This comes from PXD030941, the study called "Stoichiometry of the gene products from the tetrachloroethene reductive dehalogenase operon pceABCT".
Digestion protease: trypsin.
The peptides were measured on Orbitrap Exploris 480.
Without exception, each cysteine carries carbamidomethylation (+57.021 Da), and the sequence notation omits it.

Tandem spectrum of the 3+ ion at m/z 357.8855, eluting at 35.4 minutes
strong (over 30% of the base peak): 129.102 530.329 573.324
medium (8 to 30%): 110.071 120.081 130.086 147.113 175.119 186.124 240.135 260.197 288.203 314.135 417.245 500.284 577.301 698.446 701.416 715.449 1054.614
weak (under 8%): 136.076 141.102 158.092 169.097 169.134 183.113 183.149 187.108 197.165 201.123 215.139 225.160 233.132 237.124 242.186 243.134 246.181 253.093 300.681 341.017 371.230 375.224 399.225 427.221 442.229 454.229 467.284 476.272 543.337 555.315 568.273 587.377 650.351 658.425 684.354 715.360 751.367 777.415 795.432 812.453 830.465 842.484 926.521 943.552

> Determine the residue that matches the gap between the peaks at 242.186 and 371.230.
A difference of 129.044 is observed; it matches glutamate (E), residue mass 129.043.

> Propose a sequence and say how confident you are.
KLEKPTDLK, 99%

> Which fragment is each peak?
y1-18 129.102, y1-17 130.086, y1 147.113, b2-17 225.160, b2 242.186, y2 260.197, int. PTD 314.135, b3 371.230, y3 375.224, int. PTDL 427.221, int. KPTD 442.229, y4 476.272, y5-18 555.315, y5 573.324, y6 701.416, b7-17 795.432, b7 812.453, y7 830.465, y8-17 926.521, y8 943.552

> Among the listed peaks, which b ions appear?
b2, b3 and b7.

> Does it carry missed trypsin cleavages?
The count is 1, after K1.